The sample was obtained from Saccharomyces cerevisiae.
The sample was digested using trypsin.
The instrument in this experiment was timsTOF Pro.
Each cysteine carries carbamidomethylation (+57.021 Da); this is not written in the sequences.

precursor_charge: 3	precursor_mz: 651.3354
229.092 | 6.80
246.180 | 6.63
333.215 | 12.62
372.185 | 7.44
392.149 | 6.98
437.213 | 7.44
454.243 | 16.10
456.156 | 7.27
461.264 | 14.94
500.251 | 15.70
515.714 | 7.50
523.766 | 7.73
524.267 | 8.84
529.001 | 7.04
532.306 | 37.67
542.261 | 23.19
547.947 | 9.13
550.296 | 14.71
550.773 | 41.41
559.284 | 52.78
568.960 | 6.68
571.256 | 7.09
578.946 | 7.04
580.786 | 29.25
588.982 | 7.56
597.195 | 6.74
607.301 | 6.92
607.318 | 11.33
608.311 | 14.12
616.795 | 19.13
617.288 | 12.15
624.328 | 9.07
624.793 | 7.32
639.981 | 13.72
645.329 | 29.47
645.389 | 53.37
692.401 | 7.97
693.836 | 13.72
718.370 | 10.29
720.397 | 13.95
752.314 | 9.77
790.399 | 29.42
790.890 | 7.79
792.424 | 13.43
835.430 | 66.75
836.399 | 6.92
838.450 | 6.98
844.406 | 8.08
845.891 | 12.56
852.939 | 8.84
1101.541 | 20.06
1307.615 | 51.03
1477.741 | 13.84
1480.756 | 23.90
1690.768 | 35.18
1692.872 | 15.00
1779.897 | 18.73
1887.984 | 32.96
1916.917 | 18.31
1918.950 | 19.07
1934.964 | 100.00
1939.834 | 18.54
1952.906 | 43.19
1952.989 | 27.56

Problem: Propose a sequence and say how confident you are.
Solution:
1. LAHDLGLDPNNM[+15.9949]IAQSVK - confident

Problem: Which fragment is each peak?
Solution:
mz,ion
835.430,b(8)+
645.389,y(6)+
559.284,y(10)++
1307.615,b(12)+
550.773,y(10)-NH3++
532.306,y(5)+
645.329,precursor-H2O+++
580.786,b(11)++
616.795,y(11)++
461.264,y(4)+
550.296,b(5)+
720.397,b(7)+
792.424,y(7)+
333.215,y(3)+
607.318,b(6)+
524.267,b(10)++ 13C
523.766,b(10)++
437.213,b(4)+
229.092,internal NN
246.180,y(2)+

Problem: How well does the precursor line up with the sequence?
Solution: The error is +0.5 ppm relative to the theoretical m/z of 651.3350.

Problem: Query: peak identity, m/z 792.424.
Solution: The signal at m/z 792.424 is annotated y(7)+: the last 7 residues (MIAQSVK), charge 1+.

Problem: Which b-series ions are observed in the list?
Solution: b4, b5, b6, b7, b8, b10, b11 and b12.

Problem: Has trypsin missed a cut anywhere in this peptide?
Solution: No missed cleavages.